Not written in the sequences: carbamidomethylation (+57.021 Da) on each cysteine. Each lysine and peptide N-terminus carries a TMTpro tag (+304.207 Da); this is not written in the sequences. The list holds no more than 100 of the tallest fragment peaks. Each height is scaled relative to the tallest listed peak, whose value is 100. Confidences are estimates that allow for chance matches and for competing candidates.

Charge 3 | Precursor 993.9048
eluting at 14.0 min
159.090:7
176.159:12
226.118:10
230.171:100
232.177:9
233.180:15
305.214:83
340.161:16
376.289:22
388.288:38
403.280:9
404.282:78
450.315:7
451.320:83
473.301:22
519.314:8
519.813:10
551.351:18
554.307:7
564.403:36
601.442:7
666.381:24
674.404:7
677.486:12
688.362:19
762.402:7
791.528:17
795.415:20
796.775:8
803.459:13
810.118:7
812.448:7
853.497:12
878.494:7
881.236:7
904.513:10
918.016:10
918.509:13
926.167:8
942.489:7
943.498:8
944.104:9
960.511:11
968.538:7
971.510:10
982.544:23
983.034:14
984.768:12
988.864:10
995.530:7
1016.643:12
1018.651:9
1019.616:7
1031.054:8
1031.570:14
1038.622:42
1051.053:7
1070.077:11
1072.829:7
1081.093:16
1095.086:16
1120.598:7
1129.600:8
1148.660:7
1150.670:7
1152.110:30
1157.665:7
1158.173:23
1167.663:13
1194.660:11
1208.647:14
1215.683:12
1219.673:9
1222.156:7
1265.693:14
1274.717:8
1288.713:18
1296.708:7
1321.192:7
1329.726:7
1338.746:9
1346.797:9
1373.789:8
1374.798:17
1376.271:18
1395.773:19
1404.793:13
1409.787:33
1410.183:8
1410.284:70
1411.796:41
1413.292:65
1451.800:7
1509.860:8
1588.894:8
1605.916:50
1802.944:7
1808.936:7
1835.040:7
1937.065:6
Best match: VFDEFKPLVEEPQNLIK, carrying a sodium ion in place of a proton (+21.982 Da) at an undetermined site, probability 0.90
From protein: Albumin (ALB, P02768)
Protein positions: 397-413
Matched peaks:
  451.32 y1
  564.40 y2
  677.49 y3
  791.53 y4
  1016.64 y6
  1296.71 y8
  1395.77 y9
  1605.92 y11
  803.46 y11^2
  1019.62 y12^2
  1157.67 y14^2
  1288.71 y16^2
  404.28 b1
  551.35 b2
  666.38 b3
  795.42 b4
  942.49 b5
  1374.80 b6
  1835.04 b10
  918.02 b10^2
  982.54 b11^2
  1031.05 b12^2
  1095.09 b13^2
  1152.11 b14^2
  1208.65 b15^2
  1588.89 y11-NH3
  1148.66 y14-H2O^2
  376.29 a1
  1346.80 a6
  340.16 int(PQN)
  305.21 cleaved tag

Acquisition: Taxonomy: Homo sapiens. The sample: run type: fraction series; material: spinal cord tissue; extract: high-pH reversed-phase peptide fraction; fraction: 06. The protein sample was treated with trypsin for digestion. Instrument = Orbitrap Astral; fragmentation = HCD.